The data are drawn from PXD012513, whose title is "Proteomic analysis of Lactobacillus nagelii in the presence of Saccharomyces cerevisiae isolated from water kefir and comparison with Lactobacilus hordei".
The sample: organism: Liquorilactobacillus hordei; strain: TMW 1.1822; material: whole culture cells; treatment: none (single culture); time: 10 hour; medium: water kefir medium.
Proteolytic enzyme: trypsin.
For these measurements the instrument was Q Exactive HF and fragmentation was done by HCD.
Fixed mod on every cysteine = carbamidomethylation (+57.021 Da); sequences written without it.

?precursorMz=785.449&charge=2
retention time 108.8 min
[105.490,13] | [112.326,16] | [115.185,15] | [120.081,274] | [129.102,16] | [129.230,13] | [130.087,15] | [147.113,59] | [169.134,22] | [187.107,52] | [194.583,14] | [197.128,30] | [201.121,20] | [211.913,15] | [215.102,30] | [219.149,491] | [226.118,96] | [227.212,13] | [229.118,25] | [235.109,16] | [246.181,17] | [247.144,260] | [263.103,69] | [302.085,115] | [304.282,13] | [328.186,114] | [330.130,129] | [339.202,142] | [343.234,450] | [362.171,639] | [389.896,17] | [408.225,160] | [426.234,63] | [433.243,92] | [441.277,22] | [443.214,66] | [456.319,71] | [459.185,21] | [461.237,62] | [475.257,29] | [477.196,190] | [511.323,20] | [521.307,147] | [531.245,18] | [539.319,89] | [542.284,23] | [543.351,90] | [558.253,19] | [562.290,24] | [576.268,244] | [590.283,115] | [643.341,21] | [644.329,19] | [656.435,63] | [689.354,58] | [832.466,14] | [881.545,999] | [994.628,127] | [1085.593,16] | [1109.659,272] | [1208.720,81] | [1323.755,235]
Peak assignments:
imm F 120.081
y1-H2O 129.102
y1-NH3 130.087
y1 147.113
internal PV-CO 169.134
internal DV-CO 187.107
internal PV 197.128
internal DV 215.102
a2 219.149
internal PQ 226.118
internal DI 229.118
internal FD-CO 235.109
y2 246.181
b2 247.144
internal FD 263.103
internal VDI 328.186
internal DVD 330.130
internal IPQ 339.202
y3 343.234
b3 362.171
internal PQIS 426.234
a4 433.243
y8^2+ 441.277
internal DVDI 443.214
y4 456.319
b4 461.237
internal FDVD 477.196
internal PQISI 539.319
y5 543.351
b5-H2O 558.253
b5 576.268
y6 656.435
b6 689.354
y8 881.545
y9 994.628
y10 1109.659
y11 1208.720
y12 1323.755
Peptide candidates:
  VFDVDIPQISIPVK	99%
Mods: none; Monoisotopic mass: 1568.8814 Da; Bonds covered: 11 of 13; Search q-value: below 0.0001; Source protein: HPr kinase/phosphorylase (hprK, A0A3Q8CSG7); Observed mass: 1568.883 Da; Order not shown by the fragments: V1-F2, P7-Q8